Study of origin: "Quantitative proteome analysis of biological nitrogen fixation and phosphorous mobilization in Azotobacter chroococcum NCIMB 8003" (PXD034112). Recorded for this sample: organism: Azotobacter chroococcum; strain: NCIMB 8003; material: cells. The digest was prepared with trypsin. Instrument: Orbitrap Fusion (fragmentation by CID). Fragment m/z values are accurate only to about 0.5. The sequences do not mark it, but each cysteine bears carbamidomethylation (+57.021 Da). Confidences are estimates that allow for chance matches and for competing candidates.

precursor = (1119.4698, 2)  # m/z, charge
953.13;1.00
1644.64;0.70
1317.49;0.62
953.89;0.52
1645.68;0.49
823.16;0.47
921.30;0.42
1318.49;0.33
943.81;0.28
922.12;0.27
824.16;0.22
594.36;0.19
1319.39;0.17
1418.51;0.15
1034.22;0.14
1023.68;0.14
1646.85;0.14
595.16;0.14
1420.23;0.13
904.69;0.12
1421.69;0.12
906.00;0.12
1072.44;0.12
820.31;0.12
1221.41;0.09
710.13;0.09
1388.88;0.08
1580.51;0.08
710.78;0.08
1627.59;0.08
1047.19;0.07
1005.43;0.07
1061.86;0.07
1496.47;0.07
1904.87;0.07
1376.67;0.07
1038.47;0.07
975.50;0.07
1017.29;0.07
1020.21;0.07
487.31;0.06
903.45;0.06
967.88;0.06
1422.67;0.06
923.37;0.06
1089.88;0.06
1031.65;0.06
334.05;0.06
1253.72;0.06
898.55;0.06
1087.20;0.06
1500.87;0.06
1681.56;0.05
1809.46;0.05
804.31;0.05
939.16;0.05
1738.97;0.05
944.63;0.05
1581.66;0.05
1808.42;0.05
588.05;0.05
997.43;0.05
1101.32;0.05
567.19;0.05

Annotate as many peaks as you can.
y16²⁺: 953.13
y14: 1644.64
y11: 1317.49
y14 M+1: 1645.68
y14²⁺: 823.16
b8: 921.30
y11 M+1: 1318.49
y16-H2O²⁺: 943.81
b8 M+1: 922.12
b5: 594.36
y12: 1418.51
y8: 1034.22
y5: 595.16
y15²⁺: 904.69
b7: 820.31
y12²⁺: 710.13
y14-NH3: 1627.59
b13: 1496.47
y16: 1904.87
b8-H2O: 903.45
b3: 334.05

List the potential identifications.
GFEPYPETPGEEYM(ox)SDSMR
Probability correct: 0.95